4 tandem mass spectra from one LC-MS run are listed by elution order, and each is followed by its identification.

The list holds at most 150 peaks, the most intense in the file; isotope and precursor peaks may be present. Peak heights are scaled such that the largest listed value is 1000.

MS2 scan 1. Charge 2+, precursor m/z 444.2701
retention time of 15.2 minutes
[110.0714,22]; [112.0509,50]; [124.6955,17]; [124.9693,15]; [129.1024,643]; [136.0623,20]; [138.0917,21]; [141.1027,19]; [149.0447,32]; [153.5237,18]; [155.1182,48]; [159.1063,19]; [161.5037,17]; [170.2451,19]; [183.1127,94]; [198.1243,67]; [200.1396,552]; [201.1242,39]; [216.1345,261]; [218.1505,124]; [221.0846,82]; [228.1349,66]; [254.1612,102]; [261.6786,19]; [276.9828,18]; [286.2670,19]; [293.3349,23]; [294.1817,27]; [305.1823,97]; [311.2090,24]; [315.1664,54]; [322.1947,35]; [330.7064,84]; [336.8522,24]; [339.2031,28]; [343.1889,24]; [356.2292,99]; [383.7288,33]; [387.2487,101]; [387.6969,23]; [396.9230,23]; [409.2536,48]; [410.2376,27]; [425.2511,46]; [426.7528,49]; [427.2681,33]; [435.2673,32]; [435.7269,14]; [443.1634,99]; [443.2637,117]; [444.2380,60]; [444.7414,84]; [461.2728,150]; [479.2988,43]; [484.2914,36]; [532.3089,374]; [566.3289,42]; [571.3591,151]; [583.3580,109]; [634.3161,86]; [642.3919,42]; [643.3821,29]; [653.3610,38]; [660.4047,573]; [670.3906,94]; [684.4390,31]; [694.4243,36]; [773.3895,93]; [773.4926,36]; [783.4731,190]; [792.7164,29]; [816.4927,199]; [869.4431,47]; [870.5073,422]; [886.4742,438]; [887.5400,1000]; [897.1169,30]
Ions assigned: 218.1505 [y2], 305.1823 [y3], 461.2728 [y5], 532.3089 [y6], 660.4047 [y7], 330.7064 [y7²⁺], 773.4926 [y8], 387.2487 [y8²⁺], 228.1349 [b2], 356.2292 [b3], 427.2681 [b4], 484.2914 [b5], 583.3580 [b6], 670.3906 [b7], 201.1242 [y2-NH3], 642.3919 [y7-H2O], 643.3821 [y7-NH3], 322.1947 [y7-NH3²⁺], 339.2031 [b3-NH3], 409.2536 [b4-H2O], 410.2376 [b4-NH3], 566.3289 [b6-NH3], 653.3610 [b7-NH3], 200.1396 [a2], 435.2673 [parent-H2O²⁺], 315.1664 [int AGVS]
Leading candidate: NLKAGVSKA (near certain, 99%)

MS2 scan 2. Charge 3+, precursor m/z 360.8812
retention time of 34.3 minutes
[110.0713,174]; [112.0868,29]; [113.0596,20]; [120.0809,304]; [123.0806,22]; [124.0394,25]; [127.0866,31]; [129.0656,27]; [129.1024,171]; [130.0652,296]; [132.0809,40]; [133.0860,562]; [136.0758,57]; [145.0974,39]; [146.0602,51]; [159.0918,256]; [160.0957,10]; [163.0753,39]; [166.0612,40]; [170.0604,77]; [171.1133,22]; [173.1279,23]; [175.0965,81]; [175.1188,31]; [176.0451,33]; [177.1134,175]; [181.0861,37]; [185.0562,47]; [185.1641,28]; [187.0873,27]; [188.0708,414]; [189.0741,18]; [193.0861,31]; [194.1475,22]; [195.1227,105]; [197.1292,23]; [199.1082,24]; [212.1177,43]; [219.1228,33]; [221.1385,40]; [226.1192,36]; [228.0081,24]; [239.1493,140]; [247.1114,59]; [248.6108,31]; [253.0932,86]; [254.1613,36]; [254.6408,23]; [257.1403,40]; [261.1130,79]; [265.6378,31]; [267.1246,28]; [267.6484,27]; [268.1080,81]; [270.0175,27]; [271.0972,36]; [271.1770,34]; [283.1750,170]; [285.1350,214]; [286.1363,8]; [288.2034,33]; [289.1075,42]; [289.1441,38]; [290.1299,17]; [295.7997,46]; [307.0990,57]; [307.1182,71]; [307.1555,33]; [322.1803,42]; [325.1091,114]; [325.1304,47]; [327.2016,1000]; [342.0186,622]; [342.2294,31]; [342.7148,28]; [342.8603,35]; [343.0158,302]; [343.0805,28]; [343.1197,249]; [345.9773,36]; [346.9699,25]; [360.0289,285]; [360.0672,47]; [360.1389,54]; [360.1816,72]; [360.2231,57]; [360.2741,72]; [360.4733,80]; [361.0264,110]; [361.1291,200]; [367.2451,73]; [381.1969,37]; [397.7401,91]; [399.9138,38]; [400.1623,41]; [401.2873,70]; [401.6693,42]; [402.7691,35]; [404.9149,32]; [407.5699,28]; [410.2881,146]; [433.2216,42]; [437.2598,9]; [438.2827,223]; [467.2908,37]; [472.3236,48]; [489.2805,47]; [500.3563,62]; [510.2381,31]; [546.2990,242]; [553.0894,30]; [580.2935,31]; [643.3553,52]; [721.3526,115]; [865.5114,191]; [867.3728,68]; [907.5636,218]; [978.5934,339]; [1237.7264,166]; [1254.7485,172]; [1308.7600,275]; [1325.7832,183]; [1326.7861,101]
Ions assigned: 288.2034 [y2], 489.2805 [y5], 546.2990 [y6], 643.3553 [y7], 322.1803 [y7²⁺], 254.1613 [b2], 367.2451 [b3], 438.2827 [b4], 271.1770 [y2-NH3], 175.1188 [b3-H2O²⁺], 410.2881 [a4], 112.0868 [imm R-NH3]
Leading candidate: RPLAPGGGSRL (very likely, 90%)

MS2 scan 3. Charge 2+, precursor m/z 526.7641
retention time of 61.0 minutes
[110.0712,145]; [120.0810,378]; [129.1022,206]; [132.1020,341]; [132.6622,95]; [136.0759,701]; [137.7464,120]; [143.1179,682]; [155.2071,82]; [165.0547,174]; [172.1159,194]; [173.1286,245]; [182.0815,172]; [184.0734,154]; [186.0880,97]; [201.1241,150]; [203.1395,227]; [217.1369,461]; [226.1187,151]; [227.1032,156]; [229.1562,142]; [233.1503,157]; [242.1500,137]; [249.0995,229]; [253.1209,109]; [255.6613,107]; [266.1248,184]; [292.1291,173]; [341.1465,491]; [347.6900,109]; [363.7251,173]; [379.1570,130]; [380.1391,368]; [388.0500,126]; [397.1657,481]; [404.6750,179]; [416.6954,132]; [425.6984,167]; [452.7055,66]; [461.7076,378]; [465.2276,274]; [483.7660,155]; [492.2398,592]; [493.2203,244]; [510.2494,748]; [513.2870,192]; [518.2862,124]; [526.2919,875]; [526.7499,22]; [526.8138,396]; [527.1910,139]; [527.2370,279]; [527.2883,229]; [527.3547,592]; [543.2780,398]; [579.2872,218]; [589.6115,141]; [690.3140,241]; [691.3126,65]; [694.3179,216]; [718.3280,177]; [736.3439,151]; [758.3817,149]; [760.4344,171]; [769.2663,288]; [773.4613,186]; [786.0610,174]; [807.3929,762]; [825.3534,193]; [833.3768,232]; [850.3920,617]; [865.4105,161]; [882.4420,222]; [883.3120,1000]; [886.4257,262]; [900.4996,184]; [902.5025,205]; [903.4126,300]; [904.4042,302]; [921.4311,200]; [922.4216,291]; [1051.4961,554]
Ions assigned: 132.1020 [y1], 203.1395 [y2], 543.2780 [y5], 266.1248 [b2], 397.1657 [b3], 510.2494 [b4], 736.3439 [b6], 850.3920 [b7], 425.6984 [b7²⁺], 921.4311 [b8], 249.0995 [b2-NH3], 379.1570 [b3-H2O], 380.1391 [b3-NH3], 492.2398 [b4-H2O], 493.2203 [b4-NH3], 718.3280 [b6-H2O], 416.6954 [b7-H2O²⁺], 903.4126 [b8-H2O], 904.4042 [b8-NH3], 452.7055 [b8-NH3²⁺], 341.1465 [int PEN], 110.0712 [imm H]
Leading candidate: QHMIPENAL (near certain, 99%)

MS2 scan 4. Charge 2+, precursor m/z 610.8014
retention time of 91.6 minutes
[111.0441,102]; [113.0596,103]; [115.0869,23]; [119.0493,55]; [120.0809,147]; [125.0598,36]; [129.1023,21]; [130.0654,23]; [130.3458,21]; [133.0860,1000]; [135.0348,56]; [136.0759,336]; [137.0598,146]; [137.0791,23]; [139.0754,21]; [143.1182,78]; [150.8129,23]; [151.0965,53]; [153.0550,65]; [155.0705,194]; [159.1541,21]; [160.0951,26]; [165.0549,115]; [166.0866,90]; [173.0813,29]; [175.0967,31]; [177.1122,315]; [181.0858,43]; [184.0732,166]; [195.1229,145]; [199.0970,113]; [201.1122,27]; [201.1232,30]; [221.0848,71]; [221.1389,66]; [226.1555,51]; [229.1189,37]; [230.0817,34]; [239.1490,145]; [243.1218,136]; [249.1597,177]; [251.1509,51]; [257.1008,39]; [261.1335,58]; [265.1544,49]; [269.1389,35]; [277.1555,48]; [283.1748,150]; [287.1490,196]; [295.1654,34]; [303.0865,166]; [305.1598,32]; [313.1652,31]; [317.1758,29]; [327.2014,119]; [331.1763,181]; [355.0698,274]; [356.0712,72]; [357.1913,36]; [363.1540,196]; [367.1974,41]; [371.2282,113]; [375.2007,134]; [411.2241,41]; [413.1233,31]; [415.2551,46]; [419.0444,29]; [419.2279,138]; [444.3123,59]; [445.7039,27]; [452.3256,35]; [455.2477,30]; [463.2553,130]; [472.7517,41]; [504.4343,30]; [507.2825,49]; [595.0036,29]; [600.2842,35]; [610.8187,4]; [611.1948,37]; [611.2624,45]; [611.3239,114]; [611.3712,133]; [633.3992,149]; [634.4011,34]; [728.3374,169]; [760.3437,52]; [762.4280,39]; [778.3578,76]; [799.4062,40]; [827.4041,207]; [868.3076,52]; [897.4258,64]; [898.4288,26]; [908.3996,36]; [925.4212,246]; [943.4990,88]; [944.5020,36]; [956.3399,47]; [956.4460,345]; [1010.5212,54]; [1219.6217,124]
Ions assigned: 166.0866 [y1], 265.1544 [y2], 251.1509 [b2], 600.2842 [b5], 728.3374 [b6], 827.4041 [b7], 956.4460 [b8], 799.4062 [a7], 120.0809 [imm F]
Leading candidate: LHFSDQVEVF (very likely, 90%)

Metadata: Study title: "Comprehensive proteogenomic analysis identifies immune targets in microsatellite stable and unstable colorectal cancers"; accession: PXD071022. The sample analysed here came from Homo sapiens. Sample conditions: material: primary tumor tissue (colon); clinical group: colorectal adenocarcinoma; extract: HLA class I peptides (W6/32 immunoprecipitation). Digestion protocol: none (no protease). Acquisition instrument: Orbitrap Ascend.